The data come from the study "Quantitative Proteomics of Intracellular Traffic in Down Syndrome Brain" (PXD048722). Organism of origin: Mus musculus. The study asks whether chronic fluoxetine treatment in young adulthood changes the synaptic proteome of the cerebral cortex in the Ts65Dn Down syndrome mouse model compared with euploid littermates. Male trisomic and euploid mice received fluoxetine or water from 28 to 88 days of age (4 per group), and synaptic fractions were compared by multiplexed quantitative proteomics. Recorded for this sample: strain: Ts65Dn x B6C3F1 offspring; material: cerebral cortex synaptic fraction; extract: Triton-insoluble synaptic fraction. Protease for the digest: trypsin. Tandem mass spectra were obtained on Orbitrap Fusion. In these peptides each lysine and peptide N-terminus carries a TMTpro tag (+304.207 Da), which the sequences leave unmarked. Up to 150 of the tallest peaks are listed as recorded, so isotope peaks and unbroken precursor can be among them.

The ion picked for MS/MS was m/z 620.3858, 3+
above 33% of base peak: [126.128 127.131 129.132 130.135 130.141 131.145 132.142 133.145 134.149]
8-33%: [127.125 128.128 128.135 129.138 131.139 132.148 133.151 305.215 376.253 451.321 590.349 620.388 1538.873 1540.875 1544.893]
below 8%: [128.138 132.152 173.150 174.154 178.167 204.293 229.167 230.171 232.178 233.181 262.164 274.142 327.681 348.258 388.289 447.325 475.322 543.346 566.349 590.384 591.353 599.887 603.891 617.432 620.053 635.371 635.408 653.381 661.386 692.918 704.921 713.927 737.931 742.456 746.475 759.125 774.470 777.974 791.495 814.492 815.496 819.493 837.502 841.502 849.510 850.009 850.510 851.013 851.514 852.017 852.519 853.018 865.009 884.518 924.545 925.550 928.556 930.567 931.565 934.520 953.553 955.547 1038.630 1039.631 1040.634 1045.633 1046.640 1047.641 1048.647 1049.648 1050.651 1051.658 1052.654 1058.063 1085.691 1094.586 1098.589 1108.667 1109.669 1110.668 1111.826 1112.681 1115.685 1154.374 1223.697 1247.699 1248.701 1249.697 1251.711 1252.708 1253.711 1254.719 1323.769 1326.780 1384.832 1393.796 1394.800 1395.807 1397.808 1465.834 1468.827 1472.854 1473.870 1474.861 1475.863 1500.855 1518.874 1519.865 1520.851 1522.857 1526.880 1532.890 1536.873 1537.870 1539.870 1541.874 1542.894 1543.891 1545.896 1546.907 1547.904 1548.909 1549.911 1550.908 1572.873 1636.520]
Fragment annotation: 451.321 y1 +K, 566.349 y2 +D, 653.381 y3 +S, 1085.691 y4 +K, 543.346 y4^2, 599.887 y5^2 +L, 635.408 y6^2 +A, 1384.832 y7 +D, 692.918 y7^2, 742.456 y8^2 +V, 376.253 b1 +A, 475.322 b2 +V, 590.349 b3 +D, 661.386 b4 +A, 774.470 b5 +L, 603.891 b6^2 +K, 704.921 b8^2 +SD, 635.371 y3-18, 348.258 a1, 447.325 a2, 746.475 a5, 620.388 precursor^3, 617.432 int. ALK, 305.215 intact tag, 126.128 reporter ion, 127.125 reporter ion, 127.131 reporter ion, 128.128 reporter ion, 128.135 reporter ion, 128.138 reporter ion, 129.132 reporter ion, 129.138 reporter ion, 130.135 reporter ion, 130.141 reporter ion, 131.139 reporter ion, 131.145 reporter ion, 132.142 reporter ion, 132.148 reporter ion, 132.152 reporter ion, 133.145 reporter ion, 133.151 reporter ion, 134.149 reporter ion, 591.353 b3 isotope
Shortlist: {"AVDALKSDK": "99%"}
Mods: only the fixed ones
Molecular formula: C64[13C]21H146N14[15N]6O24
Calculated mass: 1858.1345 Da
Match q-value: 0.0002